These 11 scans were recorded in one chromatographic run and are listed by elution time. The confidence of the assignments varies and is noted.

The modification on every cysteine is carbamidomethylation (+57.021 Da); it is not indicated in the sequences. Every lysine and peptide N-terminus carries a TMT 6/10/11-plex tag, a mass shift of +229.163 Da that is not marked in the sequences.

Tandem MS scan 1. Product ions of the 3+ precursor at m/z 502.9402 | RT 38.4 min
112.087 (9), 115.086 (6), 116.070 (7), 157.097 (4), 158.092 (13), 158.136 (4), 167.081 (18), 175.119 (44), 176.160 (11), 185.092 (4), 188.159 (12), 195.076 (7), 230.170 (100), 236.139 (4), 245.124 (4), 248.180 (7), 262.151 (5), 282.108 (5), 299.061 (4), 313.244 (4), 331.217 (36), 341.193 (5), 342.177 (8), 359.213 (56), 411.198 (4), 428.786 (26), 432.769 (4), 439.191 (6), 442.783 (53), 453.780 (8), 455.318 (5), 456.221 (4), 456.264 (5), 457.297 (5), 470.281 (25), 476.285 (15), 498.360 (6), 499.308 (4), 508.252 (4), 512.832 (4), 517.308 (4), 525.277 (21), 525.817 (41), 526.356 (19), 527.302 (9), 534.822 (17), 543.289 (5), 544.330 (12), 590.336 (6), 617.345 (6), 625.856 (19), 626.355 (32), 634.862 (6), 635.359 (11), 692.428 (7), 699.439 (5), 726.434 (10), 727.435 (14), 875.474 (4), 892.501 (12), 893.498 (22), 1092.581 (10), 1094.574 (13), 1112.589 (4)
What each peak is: y1 175.119, y2 262.151, b1 359.213, b2 456.264, b3 527.302, b4++ 442.783, y1-NH3 158.092, y2-NH3 245.124, y3-H2O 341.193, y3-NH3 342.177, y5-H3PO4 525.277, b6-H3PO4++ 525.817, a1 331.217, a3 499.308, precursor-H3PO4+++ 470.281, internal PAK 526.356, R-NH3 immonium 112.087, whole tag 230.170
Likeliest peptide: EPAKPS(ph)PSR
Conf.: very strong
Measured neutral mass: 1505.799 Da
Residues whose order the peaks leave open: P5-P7

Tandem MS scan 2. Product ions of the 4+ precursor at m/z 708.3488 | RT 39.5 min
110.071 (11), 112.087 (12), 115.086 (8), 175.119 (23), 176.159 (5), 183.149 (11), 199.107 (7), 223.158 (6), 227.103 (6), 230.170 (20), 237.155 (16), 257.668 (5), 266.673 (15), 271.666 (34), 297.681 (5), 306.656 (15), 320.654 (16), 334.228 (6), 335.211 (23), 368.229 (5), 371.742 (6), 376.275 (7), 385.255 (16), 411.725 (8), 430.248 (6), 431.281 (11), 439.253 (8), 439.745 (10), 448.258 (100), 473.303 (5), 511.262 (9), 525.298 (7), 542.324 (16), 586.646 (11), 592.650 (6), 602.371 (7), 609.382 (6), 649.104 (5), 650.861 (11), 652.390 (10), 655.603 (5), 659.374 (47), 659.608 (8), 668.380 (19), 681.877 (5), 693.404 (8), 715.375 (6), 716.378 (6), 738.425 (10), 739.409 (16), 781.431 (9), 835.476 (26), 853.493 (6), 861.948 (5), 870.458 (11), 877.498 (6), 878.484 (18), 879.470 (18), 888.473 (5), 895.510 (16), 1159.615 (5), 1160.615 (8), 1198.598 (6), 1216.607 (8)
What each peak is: y1 175.119, y3 385.255, y5++ 335.211, y7 895.510, y7++ 448.258, b2 473.303, b2++ 237.155, b3++ 320.654, y3-NH3 368.229, y5-NH3 652.390, y6-NH3 781.431, y7-H2O 877.498, y7-NH3 878.484, y7-H2O++ 439.253, y7-NH3++ 439.745, b3-H3PO4 542.324, b3-H3PO4++ 271.666, internal PE-CO 199.107, internal PE 227.103, internal PEQR 511.262, H immonium 110.071, R-NH3 immonium 112.087, whole tag 230.170
Likeliest peptide: SRS(ph)PITTNHRPS(ph)PDPEQRPLR
Conf.: moderate
Close rivals: SRS(ph)PITT(ph)NHRPSPDPEQRPLR, very weak; SRS(ph)PIT(ph)TNHRPSPDPEQRPLR, very weak
Measured neutral mass: 2829.366 Da

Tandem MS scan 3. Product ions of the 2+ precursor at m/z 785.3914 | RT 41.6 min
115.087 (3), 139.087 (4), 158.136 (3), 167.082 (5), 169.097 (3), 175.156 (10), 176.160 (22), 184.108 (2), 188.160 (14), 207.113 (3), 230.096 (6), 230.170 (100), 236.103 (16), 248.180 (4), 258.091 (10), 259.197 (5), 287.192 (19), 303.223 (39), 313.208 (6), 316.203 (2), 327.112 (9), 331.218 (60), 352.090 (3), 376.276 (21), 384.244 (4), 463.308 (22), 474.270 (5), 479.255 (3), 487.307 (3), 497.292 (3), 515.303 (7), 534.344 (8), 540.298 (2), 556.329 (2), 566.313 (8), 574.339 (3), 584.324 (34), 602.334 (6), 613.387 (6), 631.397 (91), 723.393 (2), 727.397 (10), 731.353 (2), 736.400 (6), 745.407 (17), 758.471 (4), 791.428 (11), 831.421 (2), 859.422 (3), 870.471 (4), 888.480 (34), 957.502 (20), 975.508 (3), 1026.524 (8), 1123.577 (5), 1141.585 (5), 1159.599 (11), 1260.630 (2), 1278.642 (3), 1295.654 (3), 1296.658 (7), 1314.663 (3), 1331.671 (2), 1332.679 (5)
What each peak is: y1 376.276, y2 463.308, y3 534.344, y4 631.397, y5 791.428, y6 888.480, b1 331.218, b3 515.303, y4-H2O 613.387, y6-H2O 870.471, y7-H3PO4 957.502, y7-H3PO4++ 479.255, y9-H3PO4 1141.585, b3-H2O 497.292, b4-H3PO4 584.324, a1 303.223, a3 487.307, precursor-H3PO4++ 736.400, internal PA 169.097, internal PC-CO 230.096, internal PC 258.091, internal PSS(ph) 352.090, whole tag 230.170
Likeliest peptide: TPSS(ph)PCPASK
Conf.: very strong
Measured neutral mass: 1568.768 Da
Residues whose order the peaks leave open: P2-S3

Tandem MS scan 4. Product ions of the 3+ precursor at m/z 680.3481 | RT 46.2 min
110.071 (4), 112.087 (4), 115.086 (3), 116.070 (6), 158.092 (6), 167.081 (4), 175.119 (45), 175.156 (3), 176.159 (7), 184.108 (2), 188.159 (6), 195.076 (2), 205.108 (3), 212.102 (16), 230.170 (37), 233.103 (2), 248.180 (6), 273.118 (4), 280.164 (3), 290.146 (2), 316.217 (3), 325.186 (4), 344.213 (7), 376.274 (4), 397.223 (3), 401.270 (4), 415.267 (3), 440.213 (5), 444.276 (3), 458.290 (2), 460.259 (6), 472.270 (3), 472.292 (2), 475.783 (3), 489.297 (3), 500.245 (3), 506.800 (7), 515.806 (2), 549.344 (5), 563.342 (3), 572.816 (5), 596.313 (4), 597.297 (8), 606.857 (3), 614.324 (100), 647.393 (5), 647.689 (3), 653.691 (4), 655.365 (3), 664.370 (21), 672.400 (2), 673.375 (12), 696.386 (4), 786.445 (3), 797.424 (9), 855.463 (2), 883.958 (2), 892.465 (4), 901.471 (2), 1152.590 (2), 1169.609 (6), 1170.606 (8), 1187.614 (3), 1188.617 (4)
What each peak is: y1 175.119, y2 290.146, y5 614.324, b1 344.213, b2 472.270, b3++ 415.267, b4++ 472.292, y1-NH3 158.092, y2-NH3 273.118, y4-NH3 500.245, y5-H2O 596.313, y5-NH3 597.297, b5-H3PO4++ 506.800, b6-H3PO4++ 563.342, b7-H3PO4++ 606.857, b8-H3PO4++ 664.370, a1 316.217, a2 444.276, precursor-H3PO4+++ 647.689, internal PN-CO 184.108, internal PN 212.102, internal PNI 325.186, internal DPNI 440.213, R-NH3 immonium 112.087, whole tag 230.170
Likeliest peptide: NQKNS(ph)LSDPNIDR
Conf.: strong
Close rivals: NQKNSLS(ph)DPNIDR, very weak
Measured neutral mass: 2038.022 Da
Residues whose order the peaks leave open: S5-D8, P9-I11

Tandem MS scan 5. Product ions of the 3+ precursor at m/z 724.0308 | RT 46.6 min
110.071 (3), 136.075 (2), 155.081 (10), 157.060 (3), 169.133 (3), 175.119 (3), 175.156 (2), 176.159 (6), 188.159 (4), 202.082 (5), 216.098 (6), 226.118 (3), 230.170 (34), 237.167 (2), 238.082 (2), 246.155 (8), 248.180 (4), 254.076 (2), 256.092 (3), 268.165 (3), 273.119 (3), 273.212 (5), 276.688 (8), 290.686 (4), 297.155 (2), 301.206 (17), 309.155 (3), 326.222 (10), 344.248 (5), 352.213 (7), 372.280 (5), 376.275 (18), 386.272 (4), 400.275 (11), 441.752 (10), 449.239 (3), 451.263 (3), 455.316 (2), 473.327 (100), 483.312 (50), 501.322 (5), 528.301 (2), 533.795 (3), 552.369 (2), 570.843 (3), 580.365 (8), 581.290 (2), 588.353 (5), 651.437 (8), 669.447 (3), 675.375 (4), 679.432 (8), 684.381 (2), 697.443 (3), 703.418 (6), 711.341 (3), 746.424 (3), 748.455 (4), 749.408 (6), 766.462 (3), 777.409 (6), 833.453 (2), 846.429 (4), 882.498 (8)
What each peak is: y1 376.275, y2 473.327, y2++ 237.167, y3 588.353, y5 746.424, y6 833.453, b1 301.206, b2 400.275, b3 581.290, b5 777.409, y2-H2O 455.316, b3-H3PO4 483.312, b4-H3PO4 580.365, b5-H3PO4 679.432, b6-H3PO4 766.462, b6-H2O 846.429, a1 273.212, a2 372.280, internal SN 202.082, internal SQ 216.098, internal SQG 273.119, whole tag 230.170
Likeliest peptide: AVT(ph)PVSQGSNSSSADPK
Conf.: very strong
Measured neutral mass: 2169.071 Da
Residues whose order the peaks leave open: P4-V5, S6-S11, S13-A14

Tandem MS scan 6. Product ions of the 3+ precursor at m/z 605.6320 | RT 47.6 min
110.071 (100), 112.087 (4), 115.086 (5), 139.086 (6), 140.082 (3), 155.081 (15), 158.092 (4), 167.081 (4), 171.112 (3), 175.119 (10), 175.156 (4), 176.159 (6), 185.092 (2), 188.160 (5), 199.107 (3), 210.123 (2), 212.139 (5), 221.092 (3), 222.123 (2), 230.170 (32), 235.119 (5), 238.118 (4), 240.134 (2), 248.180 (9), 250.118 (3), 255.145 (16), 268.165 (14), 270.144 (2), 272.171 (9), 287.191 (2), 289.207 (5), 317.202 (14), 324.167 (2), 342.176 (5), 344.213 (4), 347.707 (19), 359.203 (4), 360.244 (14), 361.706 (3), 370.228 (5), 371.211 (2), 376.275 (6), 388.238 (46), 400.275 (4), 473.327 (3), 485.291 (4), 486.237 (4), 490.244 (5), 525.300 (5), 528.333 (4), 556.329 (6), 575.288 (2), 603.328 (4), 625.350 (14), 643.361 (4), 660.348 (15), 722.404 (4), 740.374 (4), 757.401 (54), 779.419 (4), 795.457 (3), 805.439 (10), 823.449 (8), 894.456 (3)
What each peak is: y1 175.119, y2 272.171, y3 359.203, y4 490.244, y5 603.328, y6 660.348, y7 757.401, y8 894.456, b1 317.202, b2 388.238, b3 485.291, b4 556.329, y1-NH3 158.092, y2-NH3 255.145, y3-NH3 342.176, y7-NH3 740.374, b2-H2O 370.228, b5-H3PO4 625.350, b6-H3PO4 722.404, b7-H3PO4 823.449, a1 289.207, a2 360.244, a4 528.333, internal PG 155.081, internal SP-H2O 167.081, internal GL 171.112, internal SP 185.092, internal PT 199.107, internal HP 235.119, internal APA 240.134, internal PGL 268.165, internal PGLMS 486.237, H immonium 110.071, R-NH3 immonium 112.087, whole tag 230.170
Likeliest peptide: SAPAS(ph)PTHPGLMSPR
Conf.: strong
Close rivals: SAPASPT(ph)HPGLMSPR, very weak
Measured neutral mass: 1813.874 Da
Residues whose order the peaks leave open: S5-T7

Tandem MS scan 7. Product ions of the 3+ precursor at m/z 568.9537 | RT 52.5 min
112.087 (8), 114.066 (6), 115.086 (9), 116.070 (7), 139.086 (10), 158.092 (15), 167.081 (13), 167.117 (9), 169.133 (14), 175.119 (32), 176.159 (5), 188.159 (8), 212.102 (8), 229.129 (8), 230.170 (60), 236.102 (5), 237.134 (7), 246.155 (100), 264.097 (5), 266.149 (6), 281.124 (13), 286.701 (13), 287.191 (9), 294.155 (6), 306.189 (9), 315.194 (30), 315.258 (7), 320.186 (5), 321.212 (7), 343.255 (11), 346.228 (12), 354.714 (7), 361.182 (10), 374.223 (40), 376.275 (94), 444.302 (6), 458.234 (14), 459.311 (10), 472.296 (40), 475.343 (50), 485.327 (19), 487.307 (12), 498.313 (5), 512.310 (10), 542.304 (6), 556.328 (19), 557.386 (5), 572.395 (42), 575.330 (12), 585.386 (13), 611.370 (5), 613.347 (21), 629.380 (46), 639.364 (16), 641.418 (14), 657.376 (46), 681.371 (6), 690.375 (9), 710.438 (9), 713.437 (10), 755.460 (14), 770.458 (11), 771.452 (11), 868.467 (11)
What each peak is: y1 376.275, y2 475.343, y3 572.395, y3++ 286.701, b1 287.191, b2 374.223, b3 487.307, y4-H3PO4 641.418, y4-H3PO4++ 321.212, y5-H3PO4 755.460, b4-H3PO4 556.328, b5-H3PO4 657.376, b7-H3PO4 868.467, a2 346.228, a3 459.311, whole tag 230.170
Likeliest peptide: GSIS(ph)TPNS(ph)PVK
Conf.: weak
Close rivals: GSIST(ph)PNS(ph)PVK, weak
Measured neutral mass: 1703.839 Da

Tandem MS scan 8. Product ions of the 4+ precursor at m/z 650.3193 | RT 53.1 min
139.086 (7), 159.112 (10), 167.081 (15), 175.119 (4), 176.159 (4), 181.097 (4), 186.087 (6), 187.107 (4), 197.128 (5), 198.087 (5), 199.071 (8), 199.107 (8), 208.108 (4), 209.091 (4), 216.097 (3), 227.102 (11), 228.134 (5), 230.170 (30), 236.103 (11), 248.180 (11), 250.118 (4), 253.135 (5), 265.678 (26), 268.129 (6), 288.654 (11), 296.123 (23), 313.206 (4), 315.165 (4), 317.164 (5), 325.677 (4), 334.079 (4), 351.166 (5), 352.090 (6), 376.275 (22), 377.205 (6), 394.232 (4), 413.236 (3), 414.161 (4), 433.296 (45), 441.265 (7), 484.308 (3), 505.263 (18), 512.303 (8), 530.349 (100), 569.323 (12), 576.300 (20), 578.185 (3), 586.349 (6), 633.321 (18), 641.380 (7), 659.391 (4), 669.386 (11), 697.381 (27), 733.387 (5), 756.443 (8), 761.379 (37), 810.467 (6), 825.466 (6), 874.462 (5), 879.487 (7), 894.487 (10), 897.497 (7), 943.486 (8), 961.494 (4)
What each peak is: y1 376.275, y2 433.296, y3 530.349, y3++ 265.678, y4 659.391, y5 756.443, b1 377.205, b2 505.263, b3 576.300, b4 633.321, b5 761.379, b6 874.462, b7 961.494, y4-H2O 641.380, y6-H3PO4 825.466, y6-H3PO4++ 413.236, b2-CH4SO 441.265, b3-CH4SO 512.303, b4-CH4SO 569.323, b5-CH4SO 697.381, b6-CH4SO 810.467, b7-CH4SO 897.497, b7-H2O 943.486, a5 733.387, internal SV-CO 159.112, internal GQ 186.087, internal SV 187.107, internal QS-H2O 198.087, internal EP-CO 199.107, internal EP-H2O 209.091, internal QS 216.097, internal EP 227.102, internal VQ 228.134, internal SVQ 315.165, internal PSS(ph)-H2O 334.079, internal PSS(ph) 352.090, internal PSS(ph)PE 578.185, whole tag 230.170
Likeliest peptide: M(ox)QAGQISVQSSEPSS(ph)PEPGK
Conf.: strong
Measured neutral mass: 2597.248 Da
Residues whose order the peaks leave open: V8-S15

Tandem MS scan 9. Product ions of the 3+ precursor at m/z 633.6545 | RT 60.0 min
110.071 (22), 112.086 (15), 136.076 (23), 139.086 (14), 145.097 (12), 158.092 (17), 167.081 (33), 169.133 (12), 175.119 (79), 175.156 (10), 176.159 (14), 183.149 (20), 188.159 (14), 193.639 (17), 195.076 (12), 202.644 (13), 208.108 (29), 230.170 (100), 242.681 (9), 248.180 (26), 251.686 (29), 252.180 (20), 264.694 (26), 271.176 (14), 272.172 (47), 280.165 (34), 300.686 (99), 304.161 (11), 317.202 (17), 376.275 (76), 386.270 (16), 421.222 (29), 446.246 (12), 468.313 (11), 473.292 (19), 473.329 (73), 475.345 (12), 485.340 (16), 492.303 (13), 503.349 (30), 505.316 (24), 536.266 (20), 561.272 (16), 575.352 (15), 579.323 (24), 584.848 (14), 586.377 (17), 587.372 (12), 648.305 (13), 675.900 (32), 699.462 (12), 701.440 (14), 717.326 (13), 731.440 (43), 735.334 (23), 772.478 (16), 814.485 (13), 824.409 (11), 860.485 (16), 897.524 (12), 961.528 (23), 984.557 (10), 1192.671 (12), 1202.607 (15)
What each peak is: y1 175.119, y5 575.352, y7 731.440, y8 860.485, y9 961.528, b1 386.270, b1++ 193.639, b2 485.340, y1-NH3 158.092, y2-NH3 271.176, y12-H3PO4 1202.607, b2-NH3 468.313, R-NH3 immonium 112.086, whole tag 230.170
Likeliest peptide: RVNS(ph)GDTEVGSSLLR
Conf.: strong
Measured neutral mass: 1897.942 Da
Residues whose order the peaks leave open: N3-D6, V9-G10, S11-L14

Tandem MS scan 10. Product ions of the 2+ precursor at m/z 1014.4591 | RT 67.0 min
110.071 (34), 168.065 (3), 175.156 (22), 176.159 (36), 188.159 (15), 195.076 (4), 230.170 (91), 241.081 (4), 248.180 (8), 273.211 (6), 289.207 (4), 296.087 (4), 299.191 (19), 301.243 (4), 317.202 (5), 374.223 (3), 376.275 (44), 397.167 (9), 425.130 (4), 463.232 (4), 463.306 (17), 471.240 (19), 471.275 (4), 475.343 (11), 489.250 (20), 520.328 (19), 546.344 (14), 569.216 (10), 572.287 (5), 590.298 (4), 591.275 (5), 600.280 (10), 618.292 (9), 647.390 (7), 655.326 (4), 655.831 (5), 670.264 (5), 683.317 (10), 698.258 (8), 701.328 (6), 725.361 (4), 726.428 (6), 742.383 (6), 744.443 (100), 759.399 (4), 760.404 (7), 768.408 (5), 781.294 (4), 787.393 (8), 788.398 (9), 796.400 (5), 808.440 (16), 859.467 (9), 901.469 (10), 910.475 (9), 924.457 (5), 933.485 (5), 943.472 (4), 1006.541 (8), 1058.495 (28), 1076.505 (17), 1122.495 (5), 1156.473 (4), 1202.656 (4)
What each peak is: y1 376.275, y2 463.306, y5 808.440, b1 397.167, b3 569.216, b4 698.258, y3-CH4SO 546.344, y4-CH4SO 647.390, y5-CH4SO 744.443, y6-CH4SO 859.467, y7-CH4SO 1006.541, b3-H3PO4 471.240, b4-H3PO4 600.280, b5-CH4SO 781.294, b8-H3PO4 1122.495, b8-CH4SO 1156.473, a4 670.264, whole tag 230.170
Likeliest peptide: S(ph)GDEM(ox)IFDPTM(ox)SK
Conf.: very strong
Measured neutral mass: 2026.904 Da
Residues whose order the peaks leave open: G2-D3, M5-D8, P9-M11

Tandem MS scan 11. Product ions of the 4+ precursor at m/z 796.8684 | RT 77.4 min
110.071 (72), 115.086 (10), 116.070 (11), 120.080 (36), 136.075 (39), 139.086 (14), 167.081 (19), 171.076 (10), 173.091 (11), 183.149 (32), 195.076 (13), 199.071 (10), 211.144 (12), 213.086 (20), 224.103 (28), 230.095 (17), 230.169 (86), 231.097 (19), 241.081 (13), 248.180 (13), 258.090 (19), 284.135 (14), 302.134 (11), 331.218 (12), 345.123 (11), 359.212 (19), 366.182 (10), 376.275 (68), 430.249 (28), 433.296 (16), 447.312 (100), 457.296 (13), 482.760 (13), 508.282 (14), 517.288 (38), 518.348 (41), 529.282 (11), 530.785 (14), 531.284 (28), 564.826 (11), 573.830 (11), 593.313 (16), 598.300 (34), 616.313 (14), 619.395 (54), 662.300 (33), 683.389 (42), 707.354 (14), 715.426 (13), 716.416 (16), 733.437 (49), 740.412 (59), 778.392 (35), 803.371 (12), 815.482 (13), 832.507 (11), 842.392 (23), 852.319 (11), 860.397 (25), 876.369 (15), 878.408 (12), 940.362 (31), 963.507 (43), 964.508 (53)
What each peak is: y1 376.275, y2 447.312, y3 518.348, y4 619.395, y5 733.437, y6 832.507, y5-H2O 715.426, y5-NH3 716.416, y6-NH3 815.482, y9-NH3++ 564.826, b3-CH4SO 529.282, b4-H3PO4 662.300, b6-H3PO4 860.397, b6-H2O 940.362, internal TEA 302.134, internal PCS 345.123, F immonium 120.080, whole tag 230.169
Likeliest peptide: M(ox)SES(ph)PTPCSGSSFEETEALVNTAAK
Conf.: moderate
Close rivals: M(ox)S(ph)ESPTPCSGSSFEETEALVNTAAK, very weak
Measured neutral mass: 3183.444 Da

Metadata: The sample was prepared from Homo sapiens. Conditions of this sample: strain: KKU-100; material: biliary tract cancer cells; extract: IMAC phosphopeptide enrichment. For digestion, trypsin was used. The mass spectrometer was Q Exactive.